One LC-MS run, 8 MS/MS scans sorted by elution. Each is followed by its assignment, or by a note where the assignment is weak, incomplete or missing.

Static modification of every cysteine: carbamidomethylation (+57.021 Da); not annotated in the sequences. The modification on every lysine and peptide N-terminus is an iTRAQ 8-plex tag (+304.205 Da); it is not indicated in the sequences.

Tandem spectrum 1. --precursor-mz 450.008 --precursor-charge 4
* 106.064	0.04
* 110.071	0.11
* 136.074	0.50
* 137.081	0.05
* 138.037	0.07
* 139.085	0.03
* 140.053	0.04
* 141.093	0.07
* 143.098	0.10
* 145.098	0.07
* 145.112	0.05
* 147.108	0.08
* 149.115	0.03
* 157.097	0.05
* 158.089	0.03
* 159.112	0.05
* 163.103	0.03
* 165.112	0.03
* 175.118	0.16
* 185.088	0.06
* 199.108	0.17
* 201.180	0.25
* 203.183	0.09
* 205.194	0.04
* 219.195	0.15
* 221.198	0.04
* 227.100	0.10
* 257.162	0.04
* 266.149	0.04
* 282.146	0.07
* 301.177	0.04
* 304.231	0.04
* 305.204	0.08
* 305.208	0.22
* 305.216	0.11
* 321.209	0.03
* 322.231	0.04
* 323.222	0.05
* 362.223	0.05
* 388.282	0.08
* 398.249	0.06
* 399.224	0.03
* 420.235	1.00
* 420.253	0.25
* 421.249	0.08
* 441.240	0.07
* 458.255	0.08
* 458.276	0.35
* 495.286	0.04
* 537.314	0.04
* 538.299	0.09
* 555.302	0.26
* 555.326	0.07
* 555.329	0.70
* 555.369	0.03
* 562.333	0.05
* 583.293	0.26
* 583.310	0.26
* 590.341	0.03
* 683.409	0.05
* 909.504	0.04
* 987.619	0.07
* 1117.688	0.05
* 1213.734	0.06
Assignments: 420.235 -> b1; 136.074 -> Imm-Y; 458.276 -> y4; 555.302 -> a2; 583.310 -> b2; 175.118 -> y1; 305.216 -> intact tag; 538.299 -> y5-17; 987.619 -> y6; 555.326 -> y5; 441.240 -> y4-17; 282.146 -> PPS internal; 1213.734 -> y8; 257.162 -> y2-17; 537.314 -> y5-18; 158.089 -> y1-17
Putative peptide: DYPEKPPSVR with an M+1 precursor
Probability correct: 0.99
Lower-ranked matches: none
Monoisotopic mass: 1795.0090 Da

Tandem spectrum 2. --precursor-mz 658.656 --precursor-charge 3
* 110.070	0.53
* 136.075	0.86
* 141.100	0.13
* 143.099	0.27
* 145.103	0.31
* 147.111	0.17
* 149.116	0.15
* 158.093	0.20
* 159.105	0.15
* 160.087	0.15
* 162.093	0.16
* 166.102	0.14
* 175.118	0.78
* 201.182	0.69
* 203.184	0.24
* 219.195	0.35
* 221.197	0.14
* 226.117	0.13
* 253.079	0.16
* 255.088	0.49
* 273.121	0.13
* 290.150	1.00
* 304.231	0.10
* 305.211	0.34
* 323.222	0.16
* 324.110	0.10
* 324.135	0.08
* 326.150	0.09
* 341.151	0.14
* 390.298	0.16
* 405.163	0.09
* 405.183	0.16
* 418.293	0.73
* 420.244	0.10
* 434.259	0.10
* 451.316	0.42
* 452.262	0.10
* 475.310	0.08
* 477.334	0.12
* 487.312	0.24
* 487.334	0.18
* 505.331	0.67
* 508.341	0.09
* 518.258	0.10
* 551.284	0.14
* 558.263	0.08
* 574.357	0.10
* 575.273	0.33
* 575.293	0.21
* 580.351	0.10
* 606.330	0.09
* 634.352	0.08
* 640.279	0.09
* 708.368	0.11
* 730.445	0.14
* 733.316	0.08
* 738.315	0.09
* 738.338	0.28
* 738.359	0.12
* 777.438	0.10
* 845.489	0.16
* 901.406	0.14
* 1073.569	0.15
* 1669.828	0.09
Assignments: 290.150 -> y2; 136.075 -> Imm-Y; 175.118 -> y1; 418.293 -> b1; 505.331 -> b2; 305.211 -> intact tag; 575.273 -> y5; 738.338 -> y6; 487.312 -> b2-18; 158.093 -> y1-17; 390.298 -> a1; 1073.569 -> b7; 730.445 -> b4; 901.406 -> y7; 226.117 -> PQ internal; 273.121 -> y2-17; 477.334 -> a2; 518.258 -> y4
Putative peptide: ISPQNNN[Deamidated]YYGLN[Deamidated]DR
Probability correct: 0.50
Lower-ranked matches: ISPQNN[Deamidated]NYYGLN[Deamidated]DR 0.25; ISPQN[Deamidated]NNYYGLN[Deamidated]DR 0.20
The doubt is over which residue is modified.

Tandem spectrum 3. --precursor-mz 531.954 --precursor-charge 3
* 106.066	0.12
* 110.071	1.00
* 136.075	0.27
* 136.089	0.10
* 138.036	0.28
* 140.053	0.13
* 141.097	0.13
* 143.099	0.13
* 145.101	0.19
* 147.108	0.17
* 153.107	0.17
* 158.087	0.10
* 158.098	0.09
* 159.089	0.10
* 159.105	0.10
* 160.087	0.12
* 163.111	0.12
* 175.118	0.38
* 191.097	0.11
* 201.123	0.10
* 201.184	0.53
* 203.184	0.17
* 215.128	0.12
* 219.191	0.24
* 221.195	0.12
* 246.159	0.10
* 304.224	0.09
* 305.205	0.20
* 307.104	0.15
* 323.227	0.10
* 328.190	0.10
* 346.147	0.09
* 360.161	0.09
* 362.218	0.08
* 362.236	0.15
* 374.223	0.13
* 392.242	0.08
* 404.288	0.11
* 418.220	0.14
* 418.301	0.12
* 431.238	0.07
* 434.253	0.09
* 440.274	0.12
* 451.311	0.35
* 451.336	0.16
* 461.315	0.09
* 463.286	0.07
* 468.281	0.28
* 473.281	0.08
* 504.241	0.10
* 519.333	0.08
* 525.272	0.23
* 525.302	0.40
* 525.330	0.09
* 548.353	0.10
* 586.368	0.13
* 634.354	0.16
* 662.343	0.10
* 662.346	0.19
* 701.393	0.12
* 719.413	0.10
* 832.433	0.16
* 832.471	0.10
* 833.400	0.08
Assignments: 110.071 -> Imm-H; 525.302 -> b2; 175.118 -> y1; 468.281 -> b1; 136.075 -> Imm-Y; 662.346 -> b3; 832.433 -> y7; 634.354 -> a3; 586.368 -> y5; 701.393 -> y6; 440.274 -> a1; 504.241 -> b6(2+); 360.161 -> MDL internal; 473.281 -> y4
Putative peptide: YGHVMDLVAQR with an M+1 precursor
Probability correct: 0.99
Lower-ranked matches: none
Monoisotopic mass: 1591.8448 Da

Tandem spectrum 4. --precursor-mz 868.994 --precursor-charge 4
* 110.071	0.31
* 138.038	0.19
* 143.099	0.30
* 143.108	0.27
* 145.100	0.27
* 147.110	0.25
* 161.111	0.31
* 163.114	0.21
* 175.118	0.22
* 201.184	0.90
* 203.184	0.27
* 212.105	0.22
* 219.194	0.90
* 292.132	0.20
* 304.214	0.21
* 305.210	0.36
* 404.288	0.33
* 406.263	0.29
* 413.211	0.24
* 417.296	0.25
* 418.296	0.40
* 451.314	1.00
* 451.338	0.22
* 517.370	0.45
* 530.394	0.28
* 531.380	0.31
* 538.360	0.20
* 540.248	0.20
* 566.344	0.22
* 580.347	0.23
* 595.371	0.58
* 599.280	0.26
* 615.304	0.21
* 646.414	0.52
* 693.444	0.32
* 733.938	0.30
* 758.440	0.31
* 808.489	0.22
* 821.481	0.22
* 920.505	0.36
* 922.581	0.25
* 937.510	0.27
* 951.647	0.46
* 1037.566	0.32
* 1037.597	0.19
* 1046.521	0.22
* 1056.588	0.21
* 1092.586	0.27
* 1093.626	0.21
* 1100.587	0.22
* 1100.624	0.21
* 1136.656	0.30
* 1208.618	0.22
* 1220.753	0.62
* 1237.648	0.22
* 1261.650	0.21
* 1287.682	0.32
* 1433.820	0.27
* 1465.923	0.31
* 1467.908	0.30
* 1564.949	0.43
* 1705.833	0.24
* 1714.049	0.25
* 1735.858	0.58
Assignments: 451.314 -> y1; 1220.753 -> b6; 595.371 -> y3; 951.647 -> b3; 920.505 -> y6-17; 305.210 -> intact tag; 110.071 -> Imm-H; 733.938 -> b8(2+); 406.263 -> b1; 937.510 -> y6; 1100.587 -> y7; 808.489 -> y5; 1237.648 -> y8; 1261.650 -> y20(2+)
Putative peptide: TLKPGDVFVFPQGQLHYQ[Deamidated]VNSGK
Probability correct: 0.45
Lower-ranked matches: TLKPGDVFVFPQGQLHYQVN[Deamidated]SGK 0.40
The doubt is over which residue is modified.

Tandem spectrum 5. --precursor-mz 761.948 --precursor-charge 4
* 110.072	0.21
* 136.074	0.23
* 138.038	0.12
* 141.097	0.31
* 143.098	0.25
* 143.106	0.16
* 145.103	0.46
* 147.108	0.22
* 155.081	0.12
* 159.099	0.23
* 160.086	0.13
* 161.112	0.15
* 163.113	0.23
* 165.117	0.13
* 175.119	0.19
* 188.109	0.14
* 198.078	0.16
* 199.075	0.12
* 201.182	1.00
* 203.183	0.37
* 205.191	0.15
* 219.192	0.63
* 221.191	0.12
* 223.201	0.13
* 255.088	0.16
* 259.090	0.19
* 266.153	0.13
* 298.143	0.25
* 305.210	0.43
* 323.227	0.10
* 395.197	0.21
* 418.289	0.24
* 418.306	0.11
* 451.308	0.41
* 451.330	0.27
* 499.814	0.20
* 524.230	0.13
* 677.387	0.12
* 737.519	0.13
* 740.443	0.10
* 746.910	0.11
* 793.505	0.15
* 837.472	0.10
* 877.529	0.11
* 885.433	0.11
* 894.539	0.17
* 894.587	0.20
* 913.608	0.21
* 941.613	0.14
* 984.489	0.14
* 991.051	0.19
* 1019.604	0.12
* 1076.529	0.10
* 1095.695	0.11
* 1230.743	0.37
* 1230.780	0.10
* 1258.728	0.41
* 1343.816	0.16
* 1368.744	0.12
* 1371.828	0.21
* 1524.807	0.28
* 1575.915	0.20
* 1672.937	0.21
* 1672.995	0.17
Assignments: 1258.728 -> b6; 1230.743 -> a6; 136.074 -> Imm-Y; 1371.828 -> b7; 913.608 -> a3; 1672.937 -> y13; 1575.915 -> y12; 499.814 -> b4(2+); 175.119 -> y1; 941.613 -> b3; 737.519 -> b1; 1095.695 -> b5; 877.529 -> y5-17
Putative peptide: KGFGPYLPPAEEAAISSLKR with an M+1 precursor
Probability correct: 0.70
Lower-ranked matches: none

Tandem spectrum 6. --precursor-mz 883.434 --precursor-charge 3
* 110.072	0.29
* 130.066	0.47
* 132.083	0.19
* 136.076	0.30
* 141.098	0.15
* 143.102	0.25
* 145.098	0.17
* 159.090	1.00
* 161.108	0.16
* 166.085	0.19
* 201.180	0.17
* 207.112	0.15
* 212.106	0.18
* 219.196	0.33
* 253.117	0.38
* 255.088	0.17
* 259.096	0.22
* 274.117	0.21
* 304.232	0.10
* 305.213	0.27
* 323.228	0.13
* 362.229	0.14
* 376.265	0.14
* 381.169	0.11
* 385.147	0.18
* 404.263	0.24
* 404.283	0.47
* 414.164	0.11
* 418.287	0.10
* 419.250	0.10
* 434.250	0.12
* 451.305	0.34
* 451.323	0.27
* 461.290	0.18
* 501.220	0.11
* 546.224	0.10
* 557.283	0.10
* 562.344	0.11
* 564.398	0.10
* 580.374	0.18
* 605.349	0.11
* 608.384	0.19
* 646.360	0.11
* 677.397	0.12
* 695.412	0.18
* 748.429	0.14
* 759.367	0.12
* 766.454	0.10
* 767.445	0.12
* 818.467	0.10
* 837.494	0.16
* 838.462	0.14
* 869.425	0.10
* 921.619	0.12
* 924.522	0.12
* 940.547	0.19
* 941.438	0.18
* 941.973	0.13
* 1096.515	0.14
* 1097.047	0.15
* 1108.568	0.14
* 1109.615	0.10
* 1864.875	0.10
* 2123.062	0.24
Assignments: 159.090 -> Imm-W; 404.283 -> b1; 253.117 -> y2; 136.076 -> Imm-Y; 110.072 -> Imm-H; 305.213 -> intact tag; 2123.062 -> b17; 608.384 -> b3; 166.085 -> y1; 580.374 -> a3; 941.438 -> b15(2+); 695.412 -> b4; 837.494 -> b6; 1097.047 -> b18-17(2+); 748.429 -> b5-18; 924.522 -> b7; 677.397 -> b4-18; 1864.875 -> b15-17; 766.454 -> b5; 1109.615 -> b9
Putative peptide: VGFSAASGQQYQSHELQSWSF
Probability correct: 0.90
Lower-ranked matches: none
Monoisotopic mass: 2647.2610 Da

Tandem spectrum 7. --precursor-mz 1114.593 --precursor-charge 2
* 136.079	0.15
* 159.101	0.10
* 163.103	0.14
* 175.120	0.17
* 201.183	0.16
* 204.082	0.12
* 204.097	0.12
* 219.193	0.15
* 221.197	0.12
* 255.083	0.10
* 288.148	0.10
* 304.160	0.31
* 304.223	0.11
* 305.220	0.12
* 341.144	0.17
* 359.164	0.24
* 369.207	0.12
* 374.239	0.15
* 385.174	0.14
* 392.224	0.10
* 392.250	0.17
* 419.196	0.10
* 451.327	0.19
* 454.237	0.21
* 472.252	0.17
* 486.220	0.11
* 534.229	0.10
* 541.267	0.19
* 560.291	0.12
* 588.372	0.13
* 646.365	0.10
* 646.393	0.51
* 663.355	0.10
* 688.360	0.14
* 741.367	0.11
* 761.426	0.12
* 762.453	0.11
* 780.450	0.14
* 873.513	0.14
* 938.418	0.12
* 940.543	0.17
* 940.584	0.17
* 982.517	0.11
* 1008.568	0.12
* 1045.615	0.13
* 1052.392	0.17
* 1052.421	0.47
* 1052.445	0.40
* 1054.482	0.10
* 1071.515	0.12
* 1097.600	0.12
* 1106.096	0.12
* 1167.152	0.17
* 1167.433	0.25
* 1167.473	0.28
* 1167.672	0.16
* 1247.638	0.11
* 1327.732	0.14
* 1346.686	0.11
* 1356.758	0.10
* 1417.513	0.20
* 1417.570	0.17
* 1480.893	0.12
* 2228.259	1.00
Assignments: 646.393 -> y6; 392.250 -> b1; 175.120 -> y1; 136.079 -> Imm-Y; 588.372 -> b3; 1106.096 -> precursor-17(2+); 1097.600 -> b7; 761.426 -> y7
Putative peptide: SPVYAQFGEALN[Deamidated]GLSTIR
Probability correct: 0.80
Lower-ranked matches: none

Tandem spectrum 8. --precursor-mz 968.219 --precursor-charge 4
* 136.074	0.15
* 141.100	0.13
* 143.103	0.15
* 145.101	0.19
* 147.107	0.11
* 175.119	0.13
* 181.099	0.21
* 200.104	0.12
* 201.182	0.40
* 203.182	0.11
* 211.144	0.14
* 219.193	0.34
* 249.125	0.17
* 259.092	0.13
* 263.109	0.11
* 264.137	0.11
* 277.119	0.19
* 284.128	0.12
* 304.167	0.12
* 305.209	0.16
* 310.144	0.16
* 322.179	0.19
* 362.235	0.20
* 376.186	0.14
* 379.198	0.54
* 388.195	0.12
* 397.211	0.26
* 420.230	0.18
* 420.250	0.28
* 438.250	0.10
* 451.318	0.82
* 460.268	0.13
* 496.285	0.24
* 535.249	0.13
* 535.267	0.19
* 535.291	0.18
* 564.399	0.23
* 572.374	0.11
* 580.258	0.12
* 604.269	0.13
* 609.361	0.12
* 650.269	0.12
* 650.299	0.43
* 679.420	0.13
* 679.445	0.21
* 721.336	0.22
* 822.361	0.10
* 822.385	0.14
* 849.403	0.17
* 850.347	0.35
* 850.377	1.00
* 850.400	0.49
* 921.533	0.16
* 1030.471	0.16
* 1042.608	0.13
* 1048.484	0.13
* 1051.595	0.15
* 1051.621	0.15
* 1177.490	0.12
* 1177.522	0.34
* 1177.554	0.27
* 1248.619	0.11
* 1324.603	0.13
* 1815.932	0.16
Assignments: 850.377 -> b5; 451.318 -> y1; 650.299 -> b3; 1177.522 -> b8; 564.399 -> y2; 721.336 -> b4; 535.267 -> b2; 1030.471 -> b7-18; 921.533 -> y5; 136.074 -> Imm-Y; 822.385 -> a5; 376.186 -> LFD internal; 1324.603 -> b9; 679.420 -> y3; 1048.484 -> b7; 1248.619 -> y8-17
Putative peptide: DN[Deamidated]DAEPTEFEETAAQYLFDLENTNQDLK
Probability correct: 0.90
Lower-ranked matches: none
Monoisotopic mass: 3868.8264 Da

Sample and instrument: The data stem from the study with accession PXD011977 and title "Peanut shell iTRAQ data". The material is from Arachis hypogaea. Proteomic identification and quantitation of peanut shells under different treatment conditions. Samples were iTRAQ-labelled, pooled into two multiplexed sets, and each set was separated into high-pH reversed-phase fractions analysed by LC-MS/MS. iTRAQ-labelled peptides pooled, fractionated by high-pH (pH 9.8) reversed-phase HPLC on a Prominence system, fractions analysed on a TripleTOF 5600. Recorded for this sample: run type: fraction series; material: shell; extract: high-pH reversed-phase peptide fraction; itraq channels: mixed treatment conditions. The enzyme used for digestion was trypsin. Analysis was carried out on TripleTOF 5600.